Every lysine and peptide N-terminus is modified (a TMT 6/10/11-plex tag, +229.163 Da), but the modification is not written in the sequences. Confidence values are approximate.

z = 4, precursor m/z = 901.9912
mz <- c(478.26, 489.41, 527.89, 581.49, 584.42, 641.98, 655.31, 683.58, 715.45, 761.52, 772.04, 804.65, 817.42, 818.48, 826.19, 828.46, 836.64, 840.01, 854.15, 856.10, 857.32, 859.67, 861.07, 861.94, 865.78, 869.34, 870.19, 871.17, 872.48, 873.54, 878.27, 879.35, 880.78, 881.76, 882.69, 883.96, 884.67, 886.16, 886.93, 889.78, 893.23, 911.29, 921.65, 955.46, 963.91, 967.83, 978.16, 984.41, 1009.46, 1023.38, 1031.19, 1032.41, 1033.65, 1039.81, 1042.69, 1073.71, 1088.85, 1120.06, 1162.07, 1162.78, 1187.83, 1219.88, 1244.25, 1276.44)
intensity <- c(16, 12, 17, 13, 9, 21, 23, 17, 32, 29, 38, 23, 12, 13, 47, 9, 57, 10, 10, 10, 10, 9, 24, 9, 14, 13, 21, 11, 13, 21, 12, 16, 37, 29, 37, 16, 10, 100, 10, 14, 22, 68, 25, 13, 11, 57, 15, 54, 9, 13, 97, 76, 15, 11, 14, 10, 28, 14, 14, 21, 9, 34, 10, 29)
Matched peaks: 489.41 y2; 581.49 y6++; 826.19 y10++; 882.69 y11++; 911.29 y12++; 967.83 y13++; 1088.85 y15++; 1219.88 y17++; 1276.44 y18++; 984.41 y21+++; 655.31 b3; 818.48 b4; 955.46 b5; 478.26 b5++; 527.89 b6++; 584.42 b7++; 641.98 b8++; 715.45 b9++; 772.04 b10++; 836.64 b11++; 893.23 b12++; 921.65 b13++; 978.16 b14++; 1042.69 b15++
Leading candidate: M[+15.9949]YDYHVLDM[+15.9949]IELGIENFVSLKDIK, 99%
Formula: C156[13C]12H265N32[15N]3O47S2 | Monoisotopic mass: 3603.9177 Da | Precursor mass error: +5.0 ppm | Share of listed intensity explained: 46% | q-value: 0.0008 | Protein match: Ribosome production factor 2 homolog (RPF2, Q9H7B2) | Taxon: Homo sapiens | Precursor neutral mass: 3603.936 Da | Residues the ladder does not order: M1-D3, N16-V18, S19-D22, I23-K24

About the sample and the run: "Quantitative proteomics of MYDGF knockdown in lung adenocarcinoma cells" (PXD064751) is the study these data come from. Derived from Homo sapiens. Peptides were generated by digestion with trypsin. For these measurements the instrument was Orbitrap Fusion Lumos and fragmentation was done by CID. Fragment m/z values are accurate only to about 0.5.